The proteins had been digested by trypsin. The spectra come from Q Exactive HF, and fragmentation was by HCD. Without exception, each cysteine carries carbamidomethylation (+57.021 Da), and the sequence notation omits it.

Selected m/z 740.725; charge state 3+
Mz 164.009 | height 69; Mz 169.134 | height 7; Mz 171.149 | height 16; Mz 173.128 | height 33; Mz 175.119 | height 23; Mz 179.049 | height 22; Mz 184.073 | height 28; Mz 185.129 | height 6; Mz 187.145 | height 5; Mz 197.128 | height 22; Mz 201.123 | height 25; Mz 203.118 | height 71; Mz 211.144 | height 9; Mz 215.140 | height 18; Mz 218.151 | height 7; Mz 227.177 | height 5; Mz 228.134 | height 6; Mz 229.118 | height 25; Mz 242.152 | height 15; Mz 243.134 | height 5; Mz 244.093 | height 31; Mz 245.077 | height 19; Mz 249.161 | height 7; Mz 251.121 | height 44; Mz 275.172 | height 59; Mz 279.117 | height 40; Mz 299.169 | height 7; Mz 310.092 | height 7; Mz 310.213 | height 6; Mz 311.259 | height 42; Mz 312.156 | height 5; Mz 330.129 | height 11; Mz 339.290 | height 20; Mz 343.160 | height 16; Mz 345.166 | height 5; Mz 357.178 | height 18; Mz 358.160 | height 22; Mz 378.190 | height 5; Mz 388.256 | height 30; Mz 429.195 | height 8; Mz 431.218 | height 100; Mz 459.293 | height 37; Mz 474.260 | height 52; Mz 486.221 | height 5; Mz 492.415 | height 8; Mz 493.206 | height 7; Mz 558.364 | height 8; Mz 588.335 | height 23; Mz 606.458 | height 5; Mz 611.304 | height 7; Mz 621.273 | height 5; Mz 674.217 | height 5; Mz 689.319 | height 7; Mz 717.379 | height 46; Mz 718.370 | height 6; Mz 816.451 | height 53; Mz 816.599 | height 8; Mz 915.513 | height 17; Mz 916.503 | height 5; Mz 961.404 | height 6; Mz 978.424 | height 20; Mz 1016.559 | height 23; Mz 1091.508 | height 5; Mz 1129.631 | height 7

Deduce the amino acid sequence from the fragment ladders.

Precursor m/z 740.725, charge 3+, neutral mass 2219.153 Da.

Series: y; read from: C-terminus; start: water plus a proton (19.018):
y2 218.151: +199.133 = a gap (could be A + K, in either order)
y3 275.172: +57.021 = G
y4 388.256: +113.084 = L/I
y5 459.293: +71.037 = A
y6 588.335: +129.042 = E
y7 717.379: +129.044 = E
y8 816.451: +99.072 = V
y9 915.513: +99.062 = V
y10 1016.559: +101.046 = T
Subtract the last y ion from the whole peptide (MH+): 1203.60 = a stretch of undetermined residues

Beginning at a proton (1.007), read the b ions from the N-terminus:
b2 279.117: +278.110 = a gap (could be D + Y, or F + M, in either order)
b3 378.190: +99.073 = V
b4 493.206: +115.016 = D
b5 621.273: +128.067 = Q
b? 978.424: +357.151 = a stretch of undetermined residues
b? 1091.508: +113.084 = L/I

Between the cleavages of b 1091.508 and y 1016.559, by the precursor mass: 113.10 = L/I

Sequence with mass gaps: [gap 278.110]VDQ[gap 357.151]LLTVVEEALG[gap 199.133]. Mass does not tell L from I, so L stands for either.

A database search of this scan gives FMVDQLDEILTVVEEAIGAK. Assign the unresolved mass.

FM accounts for the 278.110 gap (calc. 278.109).
LDE accounts for the 357.151 gap (calc. 357.154).
AK accounts for the 199.133 gap (calc. 199.132).
Peptide mass: 2219.140 Da (calculated).

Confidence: confident, 99%
Assignments:
ion	m/z
y3	275.172
y8	816.451
y7	717.379
a2	251.121
b2	279.117
y5	459.293
y4	388.256
y2-NH3	201.123
y6	588.335
y10	1016.559
int LDE	358.160
b8	978.424
int DQL	357.178
y9	915.513
int VDQ	343.160
int AIG	242.152
int EEA	330.129
int VEEA	429.195
y2	218.151
b4	493.206
b8-NH3	961.404
b5	621.273
b9	1091.508
int QLDE	486.221
b3	378.190